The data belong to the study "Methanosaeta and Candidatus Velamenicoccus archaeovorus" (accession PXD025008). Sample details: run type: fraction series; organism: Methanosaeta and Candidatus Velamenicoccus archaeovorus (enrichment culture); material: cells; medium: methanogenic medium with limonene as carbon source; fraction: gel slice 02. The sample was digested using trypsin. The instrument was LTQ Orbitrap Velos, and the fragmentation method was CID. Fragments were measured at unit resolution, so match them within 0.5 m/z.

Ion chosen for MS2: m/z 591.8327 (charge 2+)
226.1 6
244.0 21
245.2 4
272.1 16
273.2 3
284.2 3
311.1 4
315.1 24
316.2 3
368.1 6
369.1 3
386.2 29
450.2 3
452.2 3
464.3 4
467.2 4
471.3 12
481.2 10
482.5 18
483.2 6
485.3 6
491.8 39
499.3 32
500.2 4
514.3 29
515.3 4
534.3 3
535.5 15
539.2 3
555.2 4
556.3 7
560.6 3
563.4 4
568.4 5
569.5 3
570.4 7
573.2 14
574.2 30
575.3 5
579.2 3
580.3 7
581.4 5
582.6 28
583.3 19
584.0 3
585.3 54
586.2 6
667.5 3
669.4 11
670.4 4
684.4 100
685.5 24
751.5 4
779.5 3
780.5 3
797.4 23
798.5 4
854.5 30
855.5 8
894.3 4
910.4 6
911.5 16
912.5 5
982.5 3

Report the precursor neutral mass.
1181.651 Da, from (m/z − 1.00728) × 2.

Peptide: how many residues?
11 residues in total.

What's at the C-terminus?
Arginine, written R.

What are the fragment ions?
272.1	y2
514.3	y4
585.3	y5
684.4	y6
854.5	y8
982.5	y9
491.8	y9 2+
535.5	y10 2+
499.3	b5
669.4	b7
911.5	b9
311.1	b3-H2O
481.2	b5-H2O
580.3	b6-H2O
471.3	a5
386.2	y3 or b4
797.4	y7 or b8
500.2	b5 isotope
515.3	y4 isotope
586.2	y5 isotope
670.4	b7 isotope
685.5	y6 isotope
855.5	y8 isotope
912.5	b9 isotope

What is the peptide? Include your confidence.
ISQGIVAQNPR (0.99)

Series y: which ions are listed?
y2, y4, y5, y6, y8, y9 and y10.

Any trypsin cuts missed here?
No, none.

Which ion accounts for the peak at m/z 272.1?
At m/z 272.1 the ion is y2, which denotes the last 2 residues (PR), charge 1+.